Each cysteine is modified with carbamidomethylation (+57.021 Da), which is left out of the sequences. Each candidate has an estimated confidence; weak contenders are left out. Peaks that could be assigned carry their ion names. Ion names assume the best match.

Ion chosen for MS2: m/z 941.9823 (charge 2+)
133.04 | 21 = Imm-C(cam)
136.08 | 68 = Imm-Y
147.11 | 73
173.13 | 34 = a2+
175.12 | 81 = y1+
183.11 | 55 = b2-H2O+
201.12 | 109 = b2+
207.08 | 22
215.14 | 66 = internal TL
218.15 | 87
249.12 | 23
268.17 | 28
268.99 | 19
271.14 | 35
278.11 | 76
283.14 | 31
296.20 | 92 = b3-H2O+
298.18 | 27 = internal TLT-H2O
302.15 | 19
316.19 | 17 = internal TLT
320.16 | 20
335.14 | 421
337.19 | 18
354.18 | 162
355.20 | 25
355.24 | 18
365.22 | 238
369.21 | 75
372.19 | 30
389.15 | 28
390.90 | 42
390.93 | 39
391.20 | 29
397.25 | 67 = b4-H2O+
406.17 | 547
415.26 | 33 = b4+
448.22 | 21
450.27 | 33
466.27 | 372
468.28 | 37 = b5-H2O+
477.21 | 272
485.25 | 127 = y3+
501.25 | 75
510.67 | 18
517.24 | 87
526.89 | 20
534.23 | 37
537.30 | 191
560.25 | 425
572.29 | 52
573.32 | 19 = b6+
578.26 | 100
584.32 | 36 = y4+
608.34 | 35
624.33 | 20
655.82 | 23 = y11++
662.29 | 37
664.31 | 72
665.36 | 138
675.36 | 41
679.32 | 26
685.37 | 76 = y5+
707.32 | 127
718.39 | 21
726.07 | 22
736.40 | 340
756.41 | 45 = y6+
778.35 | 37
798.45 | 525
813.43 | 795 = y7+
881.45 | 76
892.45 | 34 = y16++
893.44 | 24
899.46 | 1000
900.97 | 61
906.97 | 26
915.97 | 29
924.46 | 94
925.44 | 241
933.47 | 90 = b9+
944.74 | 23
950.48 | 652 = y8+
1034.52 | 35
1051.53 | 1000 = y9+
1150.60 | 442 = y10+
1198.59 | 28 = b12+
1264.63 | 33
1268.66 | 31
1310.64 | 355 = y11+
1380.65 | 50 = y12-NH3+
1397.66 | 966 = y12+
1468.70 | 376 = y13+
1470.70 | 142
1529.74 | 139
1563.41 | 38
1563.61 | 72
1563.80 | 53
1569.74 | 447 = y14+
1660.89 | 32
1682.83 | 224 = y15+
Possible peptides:
  VTLTASCVTHGATVFYR: 0.99
Formula: C83H131N23O25S | Calculated mass: 1881.9407 Da | Share of listed intensity explained: 47% | Cleavages seen: 15 of 16

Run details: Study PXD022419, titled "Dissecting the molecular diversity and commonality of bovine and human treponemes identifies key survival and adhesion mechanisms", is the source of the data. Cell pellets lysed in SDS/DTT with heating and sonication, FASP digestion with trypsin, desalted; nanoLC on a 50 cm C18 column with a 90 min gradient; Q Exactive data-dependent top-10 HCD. Recorded for this sample: organism: Treponema phagedenis; material: cell pellet. The proteins underwent trypsin digestion. Instrument: Q Exactive.